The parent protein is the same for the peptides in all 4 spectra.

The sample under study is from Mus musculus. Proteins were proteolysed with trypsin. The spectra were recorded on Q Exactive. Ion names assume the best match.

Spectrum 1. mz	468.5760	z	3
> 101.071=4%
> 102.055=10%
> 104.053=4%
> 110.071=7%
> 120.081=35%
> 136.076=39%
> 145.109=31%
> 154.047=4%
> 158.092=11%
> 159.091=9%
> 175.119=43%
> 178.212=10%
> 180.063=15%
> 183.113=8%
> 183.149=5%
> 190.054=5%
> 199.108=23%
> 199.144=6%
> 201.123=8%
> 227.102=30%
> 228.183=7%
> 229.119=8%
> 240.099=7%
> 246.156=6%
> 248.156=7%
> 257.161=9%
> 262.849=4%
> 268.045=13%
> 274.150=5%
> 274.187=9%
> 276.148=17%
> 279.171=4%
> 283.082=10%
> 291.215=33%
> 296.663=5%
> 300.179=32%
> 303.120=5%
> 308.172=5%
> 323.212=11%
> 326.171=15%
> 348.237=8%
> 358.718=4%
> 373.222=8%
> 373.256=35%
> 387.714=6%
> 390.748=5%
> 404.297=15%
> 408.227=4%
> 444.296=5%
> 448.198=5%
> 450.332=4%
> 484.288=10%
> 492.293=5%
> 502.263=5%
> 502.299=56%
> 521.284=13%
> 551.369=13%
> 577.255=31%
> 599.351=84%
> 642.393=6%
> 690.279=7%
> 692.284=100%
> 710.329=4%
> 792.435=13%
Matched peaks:
- b4+, 692.28
- y5+, 599.35
- y4+, 502.30
- y1+, 175.12
- y3+, 373.26
- y5++, 300.18
- b3+, 577.26
- cleaved tag, 145.11
- internal PE, 227.10
- internal PE-CO, 199.11
- b1+, 276.15
- internal DLP, 326.17
- y1-NH3+, 158.09
- E immonium, 102.06
- y4-H2O+, 484.29
- y2+, 274.19
- y2-NH3+, 257.16
- W immonium, 159.09
- internal DL-CO, 201.12
- internal DL, 229.12
- a1+, 248.16
- internal VV, 199.14
- M immonium, 104.05
Best match: (itraq4)-MWDDLPEVVR (prob. 99%)

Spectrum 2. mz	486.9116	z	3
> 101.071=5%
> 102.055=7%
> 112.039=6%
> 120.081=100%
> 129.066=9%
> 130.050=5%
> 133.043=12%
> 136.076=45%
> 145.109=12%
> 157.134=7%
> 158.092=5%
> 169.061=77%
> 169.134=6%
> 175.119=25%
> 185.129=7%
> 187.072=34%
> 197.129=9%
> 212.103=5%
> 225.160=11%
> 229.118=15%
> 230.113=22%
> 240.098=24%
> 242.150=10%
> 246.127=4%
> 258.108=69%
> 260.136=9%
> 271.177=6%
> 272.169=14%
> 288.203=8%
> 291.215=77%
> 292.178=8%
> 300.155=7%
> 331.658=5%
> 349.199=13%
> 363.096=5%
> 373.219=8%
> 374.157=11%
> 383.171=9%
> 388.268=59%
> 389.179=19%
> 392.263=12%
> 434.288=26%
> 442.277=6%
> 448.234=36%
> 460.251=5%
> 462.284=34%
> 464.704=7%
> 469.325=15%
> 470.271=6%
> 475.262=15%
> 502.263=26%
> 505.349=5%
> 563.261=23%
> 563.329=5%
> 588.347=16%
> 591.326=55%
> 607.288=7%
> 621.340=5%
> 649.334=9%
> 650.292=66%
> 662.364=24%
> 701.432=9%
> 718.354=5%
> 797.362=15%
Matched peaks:
- F immonium, 120.08
- y5+, 650.29
- b4+, 591.33
- y3+, 448.23
- b3+, 462.28
- a3+, 434.29
- y1+, 175.12
- b5+, 662.36
- y4+, 563.26
- y6+, 797.36
- b2+, 349.20
- C(cam) immonium, 133.04
- cleaved tag, 145.11
- y2+, 288.20
- b1+, 292.18
- E immonium, 102.06
- internal GIE, 300.16
- y2-NH3+, 271.18
- internal SDC(cam), 363.10
- y1-NH3+, 158.09
- a4+, 563.33
Best match: (itraq4)-FGIEAFSDC(cam)LR (prob. 99%)

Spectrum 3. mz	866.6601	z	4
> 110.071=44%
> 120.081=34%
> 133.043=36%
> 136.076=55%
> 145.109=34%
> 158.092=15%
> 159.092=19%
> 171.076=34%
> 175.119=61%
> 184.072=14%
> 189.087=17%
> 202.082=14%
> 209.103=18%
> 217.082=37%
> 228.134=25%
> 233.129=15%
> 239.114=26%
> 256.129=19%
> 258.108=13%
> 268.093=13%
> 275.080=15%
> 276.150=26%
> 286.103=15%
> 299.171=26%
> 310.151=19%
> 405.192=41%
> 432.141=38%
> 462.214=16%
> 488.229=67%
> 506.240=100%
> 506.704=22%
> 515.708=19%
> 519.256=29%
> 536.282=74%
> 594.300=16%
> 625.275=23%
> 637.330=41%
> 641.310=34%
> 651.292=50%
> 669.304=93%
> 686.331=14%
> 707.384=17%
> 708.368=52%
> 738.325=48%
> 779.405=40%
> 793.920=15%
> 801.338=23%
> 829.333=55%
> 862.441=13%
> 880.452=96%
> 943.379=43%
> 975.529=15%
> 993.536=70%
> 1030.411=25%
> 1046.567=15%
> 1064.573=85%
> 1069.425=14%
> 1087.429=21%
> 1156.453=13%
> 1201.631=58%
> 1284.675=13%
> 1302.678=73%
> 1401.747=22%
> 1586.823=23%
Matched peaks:
- b3+, 506.24
- y8+, 880.45
- b4+, 669.30
- y10+, 1064.57
- y4+, 536.28
- y12+, 1302.68
- y9+, 993.54
- b3-H2O+, 488.23
- y1+, 175.12
- y11+, 1201.63
- Y immonium, 136.08
- b5+, 829.33
- y6+, 708.37
- b4-H2O+, 651.29
- H immonium, 110.07
- b6+, 943.38
- b2+, 405.19
- y5+, 637.33
- y7+, 779.41
- internal TD, 217.08
- C(cam) immonium, 133.04
- internal ST-H2O, 171.08
- a4+, 641.31
- cleaved tag, 145.11
- y4-NH3+, 519.26
- b1+, 276.15
- internal TH, 239.11
- internal INA, 299.17
- internal IN, 228.13
- b7+, 1030.41
- y15+, 1586.82
- a5+, 801.34
- y13+, 1401.75
- b8+, 1087.43
- internal THA, 310.15
- internal HA, 209.10
- internal ST, 189.09
- y10-H2O+, 1046.57
- y1-NH3+, 158.09
- y9-H2O+, 975.53
- y15++, 793.92
- internal C(cam)N, 275.08
- internal NS, 202.08
- internal NS-H2O, 184.07
- b8-H2O+, 1069.43
- y12-H2O+, 1284.68
- b9-H2O+, 1156.45
- y8-H2O+, 862.44
Best match: (itraq4)-METYC(cam)NSGSTDTSSVINAVTHALTAATPYTR (prob. 99%)

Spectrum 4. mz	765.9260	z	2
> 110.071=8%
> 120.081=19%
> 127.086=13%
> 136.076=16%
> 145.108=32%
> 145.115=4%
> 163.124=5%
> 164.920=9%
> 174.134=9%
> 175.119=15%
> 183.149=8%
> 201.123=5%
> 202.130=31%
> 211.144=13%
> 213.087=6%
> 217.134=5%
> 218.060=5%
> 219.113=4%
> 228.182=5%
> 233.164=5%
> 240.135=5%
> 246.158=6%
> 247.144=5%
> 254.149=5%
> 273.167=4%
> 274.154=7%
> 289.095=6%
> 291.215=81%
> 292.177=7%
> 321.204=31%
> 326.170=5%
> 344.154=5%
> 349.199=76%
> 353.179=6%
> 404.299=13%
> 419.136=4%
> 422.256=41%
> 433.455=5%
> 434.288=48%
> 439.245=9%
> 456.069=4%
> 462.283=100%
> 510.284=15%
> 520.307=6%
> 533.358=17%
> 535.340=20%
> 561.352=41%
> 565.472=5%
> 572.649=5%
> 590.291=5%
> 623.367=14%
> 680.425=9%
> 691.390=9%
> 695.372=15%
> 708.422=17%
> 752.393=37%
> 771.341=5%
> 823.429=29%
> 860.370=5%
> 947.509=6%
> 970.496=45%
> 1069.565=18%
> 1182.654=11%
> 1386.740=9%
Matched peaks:
- b3+, 462.28
- y1+, 291.22
- b2+, 349.20
- a3+, 434.29
- y7+, 970.50
- y2+, 422.26
- b4+, 561.35
- y5+, 752.39
- cleaved tag, 145.11
- b1+, 202.13
- a2+, 321.20
- y6+, 823.43
- y3+, 535.34
- F immonium, 120.08
- y8+, 1069.57
- a4+, 533.36
- b5+, 708.42
- y4+, 695.37
- y9+, 1182.65
- a1+, 174.13
- a5+, 680.43
- internal AGC(cam), 289.10
- internal VF, 247.14
- internal GC(cam), 218.06
- internal FA, 219.11
Best match: (itraq4)-GFLVFAGC(cam)LMK(itraq4) (prob. 99%)

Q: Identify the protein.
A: D-beta-hydroxybutyrate dehydrogenase, mitochondrial (Bdh1, Q80XN0).

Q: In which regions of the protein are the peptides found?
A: GFLVFAGCLMK (79-89), FGIEAFSDCLR (213-223), MWDDLPEVVR (260-269), METYCNSGSTDTSSVINAVTHALTAATPYTR (284-314).

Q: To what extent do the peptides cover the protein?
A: 63 of 343 amino acid residues (18%).